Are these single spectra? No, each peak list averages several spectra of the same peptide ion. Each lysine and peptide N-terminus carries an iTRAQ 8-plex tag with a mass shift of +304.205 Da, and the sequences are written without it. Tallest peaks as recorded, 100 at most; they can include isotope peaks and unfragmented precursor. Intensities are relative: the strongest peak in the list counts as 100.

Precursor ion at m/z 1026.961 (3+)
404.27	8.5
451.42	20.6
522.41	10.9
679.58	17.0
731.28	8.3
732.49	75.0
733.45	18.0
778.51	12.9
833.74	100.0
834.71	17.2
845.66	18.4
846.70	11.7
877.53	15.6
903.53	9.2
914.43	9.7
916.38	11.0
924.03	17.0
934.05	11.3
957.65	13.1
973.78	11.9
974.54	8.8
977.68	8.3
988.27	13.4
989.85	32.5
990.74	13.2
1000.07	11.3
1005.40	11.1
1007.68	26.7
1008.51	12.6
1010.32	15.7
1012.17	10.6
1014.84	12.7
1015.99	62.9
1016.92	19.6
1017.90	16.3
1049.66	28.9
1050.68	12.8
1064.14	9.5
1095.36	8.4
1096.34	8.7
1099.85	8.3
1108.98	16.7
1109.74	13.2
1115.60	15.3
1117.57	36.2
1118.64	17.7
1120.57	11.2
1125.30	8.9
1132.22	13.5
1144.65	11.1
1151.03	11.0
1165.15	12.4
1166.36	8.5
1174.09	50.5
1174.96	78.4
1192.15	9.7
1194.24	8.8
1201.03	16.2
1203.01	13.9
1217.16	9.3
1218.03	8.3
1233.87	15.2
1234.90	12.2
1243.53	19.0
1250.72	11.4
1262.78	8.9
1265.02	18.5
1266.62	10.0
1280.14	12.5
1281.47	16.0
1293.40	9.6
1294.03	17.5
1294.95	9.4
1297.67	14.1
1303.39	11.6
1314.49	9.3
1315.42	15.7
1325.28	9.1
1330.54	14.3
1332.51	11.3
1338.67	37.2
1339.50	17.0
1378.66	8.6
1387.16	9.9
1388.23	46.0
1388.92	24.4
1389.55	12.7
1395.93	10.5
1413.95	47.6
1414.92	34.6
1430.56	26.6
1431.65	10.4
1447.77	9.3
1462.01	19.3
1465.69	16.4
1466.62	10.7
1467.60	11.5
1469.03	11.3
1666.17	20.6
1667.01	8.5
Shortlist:
1) VFQVVGDALKPALDTALPIAK - firm
PTMs: only the fixed ones | Calculated mass: 3077.8621 Da | Share of listed intensity explained: 39% | Bond coverage: 12 of 20 | Protein match: Calcium sensing receptor, chloroplastic (CAS, Q9FN48) | Protein positions: 94-114 | Organism: Arabidopsis thaliana | Residues the ladder does not order: G6-D7, A8-L9, P11-A16, P18-I19
Assignments: 404.27 is b1 | 451.42 is y1 | 522.41 is y2 | 732.49 is y4 | 733.45 is y4 M+1 | 778.51 is b4 | 833.74 is b10^2+ | 845.66 is y5 | 846.70 is y5 M+1 | 877.53 is b5 | 1015.99 is y14^2+ | 1049.66 is b7 | 1050.68 is b7 M+1 | 1117.57 is b16^2+ | 1174.09 is b17^2+ | 1201.03 is y18^2+ | 1233.87 is b9 | 1234.90 is b9 M+1 | 1265.02 is y19^2+ | 1338.67 is y20^2+ | 1413.95 is y11 | 1414.92 is y11 M+1 | 1666.17 is b10 | 1667.01 is b10 M+1

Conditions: Species: Arabidopsis thaliana. Fragment ions were generated by CID. Low-resolution MS/MS; allow 0.5 m/z on fragment masses.